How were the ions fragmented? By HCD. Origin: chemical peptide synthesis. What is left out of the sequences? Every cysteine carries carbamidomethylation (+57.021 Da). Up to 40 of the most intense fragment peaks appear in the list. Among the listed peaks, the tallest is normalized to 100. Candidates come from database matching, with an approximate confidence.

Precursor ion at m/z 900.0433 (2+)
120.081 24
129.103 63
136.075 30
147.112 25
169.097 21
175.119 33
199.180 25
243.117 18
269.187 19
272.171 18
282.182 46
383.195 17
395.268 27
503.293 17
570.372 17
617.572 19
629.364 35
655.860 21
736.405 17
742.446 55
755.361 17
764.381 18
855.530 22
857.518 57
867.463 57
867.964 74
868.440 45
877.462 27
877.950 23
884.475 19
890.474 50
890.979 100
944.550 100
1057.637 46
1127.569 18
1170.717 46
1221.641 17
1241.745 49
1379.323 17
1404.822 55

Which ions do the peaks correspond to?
{"y(1)+ +R": 175.119, "y(2)+ +P": 272.171, "y(5)+ +KAV": 570.372, "y(8)+ +SSL": 857.518, "y(9)+ +S": 944.550, "y(10)+ +L": 1057.637, "y(11)+ +L": 1170.717, "y(12)+ +A": 1241.745, "y(13)+ +Y": 1404.822, "b(2)+ +PA": 169.097, "b(3)+ +I": 282.182, "b(4)+ +L": 395.268, "b(6)+ +YA": 629.364, "b(7)+ +L": 742.446, "b(8)+ +L": 855.530, "imm. Y": 136.075}

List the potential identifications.
PAILYALLSSSLKAVPR
Reliability: confident, 99%